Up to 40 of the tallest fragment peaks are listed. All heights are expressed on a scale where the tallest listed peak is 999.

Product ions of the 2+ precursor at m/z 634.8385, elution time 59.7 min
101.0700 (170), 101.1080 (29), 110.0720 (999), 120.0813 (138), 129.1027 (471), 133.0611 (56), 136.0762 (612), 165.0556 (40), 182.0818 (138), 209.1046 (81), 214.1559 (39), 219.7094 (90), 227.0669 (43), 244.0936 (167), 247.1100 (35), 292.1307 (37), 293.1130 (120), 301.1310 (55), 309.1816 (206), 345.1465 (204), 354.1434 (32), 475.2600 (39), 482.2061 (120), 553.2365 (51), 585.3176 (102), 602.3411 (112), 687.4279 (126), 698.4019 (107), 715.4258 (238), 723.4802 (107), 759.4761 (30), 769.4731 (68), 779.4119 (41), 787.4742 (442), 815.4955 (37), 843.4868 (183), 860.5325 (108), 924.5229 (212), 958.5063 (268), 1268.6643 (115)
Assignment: KTM[+15.9949]LLIAHYY [high]
PTMs: oxidation on M3
Chemical formula: C60H93N13O15S
Calculated mass: 1267.6635 Da
Bonds covered: 5 of 9
Species: Homo sapiens
Residues whose order the peaks leave open: K1-L4
Interpreted peaks:
101.0700 170 unknown
101.1080 29 a1
110.0720 999 imm H
120.0813 138 unknown
129.1027 471 unknown
133.0611 56 unknown
136.0762 612 imm Y
165.0556 40 unknown
182.0818 138 y1
209.1046 81 AH internal
214.1559 39 unknown
219.7094 90 unknown
227.0669 43 unknown
244.0936 167 unknown
247.1100 35 unknown
292.1307 37 unknown
293.1130 120 unknown
301.1310 55 HY internal
309.1816 206 unknown
345.1465 204 y2
354.1434 32 unknown
475.2600 39 TM[+15.9949]LL internal
482.2061 120 y3
553.2365 51 y4
585.3176 102 unknown
602.3411 112 unknown
687.4279 126 unknown
698.4019 107 unknown
715.4258 238 unknown
723.4802 107 b7-64
759.4761 30 unknown
769.4731 68 b7-18
779.4119 41 y6
787.4742 442 b7
815.4955 37 unknown
843.4868 183 unknown
860.5325 108 b8-64
924.5229 212 b8
958.5063 268 unknown
1268.6643 115 unknown

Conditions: In terms of species, the sample is from Homo sapiens. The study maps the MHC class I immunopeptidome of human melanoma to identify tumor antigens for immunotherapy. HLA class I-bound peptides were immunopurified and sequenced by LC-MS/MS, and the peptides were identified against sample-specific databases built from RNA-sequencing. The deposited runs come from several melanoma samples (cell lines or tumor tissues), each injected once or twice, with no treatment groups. Conditions of this sample: extract: MHC class I immunoprecipitated peptides. The analysis was done without digesting the sample with a protease. Spectra were acquired on orbitrap.